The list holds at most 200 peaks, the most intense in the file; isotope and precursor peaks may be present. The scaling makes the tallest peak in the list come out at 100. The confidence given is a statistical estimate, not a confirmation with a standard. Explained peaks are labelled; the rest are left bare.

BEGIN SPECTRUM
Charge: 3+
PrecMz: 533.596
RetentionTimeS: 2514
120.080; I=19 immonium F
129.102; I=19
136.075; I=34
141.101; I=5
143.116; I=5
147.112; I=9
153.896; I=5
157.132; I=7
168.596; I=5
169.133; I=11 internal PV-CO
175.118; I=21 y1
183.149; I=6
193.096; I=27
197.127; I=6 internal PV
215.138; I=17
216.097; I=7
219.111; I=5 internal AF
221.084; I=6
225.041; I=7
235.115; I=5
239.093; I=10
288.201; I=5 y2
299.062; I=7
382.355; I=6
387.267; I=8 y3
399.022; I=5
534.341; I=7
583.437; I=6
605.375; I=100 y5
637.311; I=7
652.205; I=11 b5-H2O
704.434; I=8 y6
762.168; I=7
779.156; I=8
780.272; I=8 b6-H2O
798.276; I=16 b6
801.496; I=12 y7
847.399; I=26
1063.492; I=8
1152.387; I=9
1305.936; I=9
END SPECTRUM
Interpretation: EC(cam)HENQPVAFVIR
Confidence in the match: 0.99
PTMs: carbamidomethylation on C2; Calculated monoisotopic mass: 1597.7671 Da; Backbone bonds with an ion: 6 of 12; Protein match: MORN repeat protein (GSPATT00016399001, A0DEV6); Location: 9-21; Species: Paramecium tetraurelia; Measured neutral mass: 1597.766 Da; Residues whose order the peaks leave open: E1-Q6, A9-F10

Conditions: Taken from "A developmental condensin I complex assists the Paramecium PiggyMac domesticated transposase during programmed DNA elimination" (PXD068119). The biological source of the sample is Paramecium tetraurelia. The protease here was trypsin. Measurements were performed with timsTOF Pro 2 as the instrument.